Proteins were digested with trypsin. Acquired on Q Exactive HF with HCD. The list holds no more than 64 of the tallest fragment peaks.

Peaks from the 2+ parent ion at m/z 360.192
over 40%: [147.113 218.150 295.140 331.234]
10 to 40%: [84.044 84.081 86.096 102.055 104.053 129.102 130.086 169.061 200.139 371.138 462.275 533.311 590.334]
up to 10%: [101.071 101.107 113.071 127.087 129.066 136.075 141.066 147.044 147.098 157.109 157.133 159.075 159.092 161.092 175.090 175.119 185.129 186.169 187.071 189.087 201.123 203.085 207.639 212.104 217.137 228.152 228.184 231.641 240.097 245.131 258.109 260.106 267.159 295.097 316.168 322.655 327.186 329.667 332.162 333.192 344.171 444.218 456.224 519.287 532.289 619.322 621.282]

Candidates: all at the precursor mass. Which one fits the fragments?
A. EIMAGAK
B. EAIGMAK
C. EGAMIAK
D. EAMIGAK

(C)
Compare the matched b and y ions: 3 for A, 4 for B, 10 for C and 4 for D.

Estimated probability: 0.99
Fragment assignments:
- imm. E-H2O, 84.044
- imm. K-NH3, 84.081
- imm. L/I, 86.096
- internal-GA-CO, 101.071
- imm. K, 101.107
- a(1), 102.055
- imm. M, 104.053
- internal-GA, 129.066
- y(1)-H2O, 129.102
- y(1)-NH3, 130.086
- y(1), 147.113
- internal-IA-CO, 157.133
- a(2), 159.075
- b(2)-H2O, 169.061
- internal-AM-CO, 175.090
- internal-IA, 185.129
- b(2), 187.071
- y(2)-H2O, 200.139
- y(2)-NH3, 201.123
- internal-AM, 203.085
- internal-MI-CO, 217.137
- y(2), 218.150
- y(4)²⁺, 231.641
- b(3)-H2O, 240.097
- internal-MI, 245.131
- b(3), 258.109
- internal-GAM, 260.106
- y(5)²⁺, 267.159
- internal-AMI, 316.168
- y(3), 331.234
- b(4)-H2O, 371.138
- y(4), 462.275
- y(5), 533.311
- y(6), 590.334